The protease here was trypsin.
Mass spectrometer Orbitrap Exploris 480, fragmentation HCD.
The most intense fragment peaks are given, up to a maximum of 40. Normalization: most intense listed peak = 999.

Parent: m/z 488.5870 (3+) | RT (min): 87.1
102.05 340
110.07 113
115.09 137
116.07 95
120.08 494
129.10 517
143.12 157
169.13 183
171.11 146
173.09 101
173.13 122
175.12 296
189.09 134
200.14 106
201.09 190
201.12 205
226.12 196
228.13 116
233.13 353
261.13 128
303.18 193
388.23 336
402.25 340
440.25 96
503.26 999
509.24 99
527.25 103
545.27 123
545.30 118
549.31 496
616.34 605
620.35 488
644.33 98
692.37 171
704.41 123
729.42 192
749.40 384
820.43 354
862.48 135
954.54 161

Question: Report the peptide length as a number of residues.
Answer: Its length is 14 residues.

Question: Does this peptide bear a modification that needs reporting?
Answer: No, there is none to report.

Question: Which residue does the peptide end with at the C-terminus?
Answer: R = arginine.

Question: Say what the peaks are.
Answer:
y4: 549.31
imm F: 120.08
y5: 620.35
y7: 820.43
y3: 402.25
imm E: 102.05
y1: 175.12
y2: 303.18
b2: 189.09
internal GVA: 228.13
b6-H2O: 527.25
b7: 644.33

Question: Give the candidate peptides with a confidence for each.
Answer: STEGVAVAEAFVQR, confident
Probable second peptide in the scan: M[Oxidation]LGLKPDKVPQLLDVNR/4 at m/z 488.78, with b2 261.13, y3 388.23, y4 503.26, y5 616.34, y6 729.42, y8 954.54